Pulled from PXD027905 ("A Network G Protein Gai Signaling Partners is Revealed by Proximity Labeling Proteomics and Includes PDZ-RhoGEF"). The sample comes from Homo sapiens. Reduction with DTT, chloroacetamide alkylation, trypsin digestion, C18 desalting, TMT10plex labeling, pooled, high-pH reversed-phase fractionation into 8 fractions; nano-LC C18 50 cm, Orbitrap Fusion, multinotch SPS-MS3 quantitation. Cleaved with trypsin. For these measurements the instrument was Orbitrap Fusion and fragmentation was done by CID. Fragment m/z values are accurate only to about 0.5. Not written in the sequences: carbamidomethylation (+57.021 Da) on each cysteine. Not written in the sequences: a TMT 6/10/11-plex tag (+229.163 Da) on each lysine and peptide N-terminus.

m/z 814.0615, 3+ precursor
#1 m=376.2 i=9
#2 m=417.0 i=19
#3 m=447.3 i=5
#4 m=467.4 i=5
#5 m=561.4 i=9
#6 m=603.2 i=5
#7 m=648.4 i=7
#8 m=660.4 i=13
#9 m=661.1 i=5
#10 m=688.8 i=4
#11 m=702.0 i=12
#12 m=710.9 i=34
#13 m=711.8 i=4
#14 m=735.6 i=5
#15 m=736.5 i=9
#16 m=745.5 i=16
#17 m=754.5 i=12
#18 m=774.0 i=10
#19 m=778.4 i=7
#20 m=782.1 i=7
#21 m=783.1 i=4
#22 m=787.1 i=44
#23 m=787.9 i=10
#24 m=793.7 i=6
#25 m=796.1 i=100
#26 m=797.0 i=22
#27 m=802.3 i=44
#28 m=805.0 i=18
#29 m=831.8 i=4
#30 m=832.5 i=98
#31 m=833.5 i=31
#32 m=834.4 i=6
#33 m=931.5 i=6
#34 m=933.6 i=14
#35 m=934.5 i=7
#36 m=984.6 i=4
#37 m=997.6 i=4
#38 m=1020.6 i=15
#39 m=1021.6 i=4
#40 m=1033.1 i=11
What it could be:
1) TEHMSSSSENTSTPSSNAK - almost certain, 99%
Explained intensity: 70% | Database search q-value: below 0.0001 | Observed mass: 2439.163 Da | Stretches of unproven order: T1-E9, P14-S15
Labelled peaks:
376.2 → y1 +K
447.3 → y2 +A
561.4 → y3 +N
648.4 → y4 +S
832.5 → y6 +PS
417.0 → y6 2+
933.6 → y7 +T
467.4 → y7 2+
1020.6 → y8 +S
603.2 → b9 2+
660.4 → b10 2+ +N
710.9 → b11 2+ +T
754.5 → b12 2+ +S
805.0 → b13 2+ +T
997.6 → b17 2+
1033.1 → b18 2+ +A
702.0 → b11-H2O 2+
745.5 → b12-H2O 2+
796.1 → b13-H2O 2+
931.5 → b16-H2O 2+
833.5 → y6 isotope
934.5 → y7 isotope
1021.6 → y8 isotope